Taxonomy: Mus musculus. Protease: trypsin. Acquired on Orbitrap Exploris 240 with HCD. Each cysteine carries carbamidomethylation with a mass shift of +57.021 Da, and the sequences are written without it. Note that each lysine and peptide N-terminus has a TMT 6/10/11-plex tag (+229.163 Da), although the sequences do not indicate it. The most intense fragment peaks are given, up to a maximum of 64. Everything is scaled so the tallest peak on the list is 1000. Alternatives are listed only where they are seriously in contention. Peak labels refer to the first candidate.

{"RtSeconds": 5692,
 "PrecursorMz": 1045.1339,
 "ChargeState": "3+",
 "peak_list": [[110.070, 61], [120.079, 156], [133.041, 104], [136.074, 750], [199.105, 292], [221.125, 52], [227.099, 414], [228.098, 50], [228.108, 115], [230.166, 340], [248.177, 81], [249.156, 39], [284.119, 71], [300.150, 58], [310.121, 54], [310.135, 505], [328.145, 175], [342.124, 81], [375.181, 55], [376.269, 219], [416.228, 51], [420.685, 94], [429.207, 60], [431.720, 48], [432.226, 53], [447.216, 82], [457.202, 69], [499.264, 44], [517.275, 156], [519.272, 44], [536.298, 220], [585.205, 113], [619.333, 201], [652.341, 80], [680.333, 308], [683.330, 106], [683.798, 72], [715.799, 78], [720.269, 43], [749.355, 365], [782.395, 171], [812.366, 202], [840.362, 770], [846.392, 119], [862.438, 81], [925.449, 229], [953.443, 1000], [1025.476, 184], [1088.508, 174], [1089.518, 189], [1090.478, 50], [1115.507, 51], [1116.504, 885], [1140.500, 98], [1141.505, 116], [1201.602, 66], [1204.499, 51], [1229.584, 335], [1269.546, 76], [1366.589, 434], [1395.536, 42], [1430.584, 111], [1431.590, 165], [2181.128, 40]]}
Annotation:
376.269: y1
536.298: y2
683.330: y3
846.392: y4
1204.499: y8
1430.584: y10
715.799: y10^2
416.228: b2
517.275: b3
680.333: b4
840.362: b5
953.443: b6
1116.504: b7
1229.584: b8
519.272: y2-NH3
619.333: y3-CH4SO
782.395: y4-CH4SO
1025.476: y7-CH4SO
1140.500: y8-CH4SO
1269.546: y9-CH4SO
1366.589: y10-CH4SO
683.798: y10-CH4SO^2
499.264: b3-H2O
652.341: a4
812.366: a5
925.449: a6
1088.508: a7
199.105: internal PE-CO
227.099: internal PE
310.135: internal PET-H2O
328.145: internal PET
342.124: internal PED
585.205: internal PEDGGE
120.079: imm. F
133.041: imm. C(cam)
136.074: imm. Y
230.166: tag ion
1089.518: a7 13C
1141.505: y8-CH4SO 13C
1431.590: y10 13C
Top hit: GETYCLYLPETFPEDGGEYM(ox)CK [firm, 99%]
Modifications: oxidation on M20 | Chemical formula: C133[13C]8H207N27[15N]2O45S3 | Mass error: -11.9 ppm | Bond coverage: 13 of 21 | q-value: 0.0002 | From protein: Nexilin (Nexn, Q7TPW1) | Location: 565-586 | Protein's organism: Mus musculus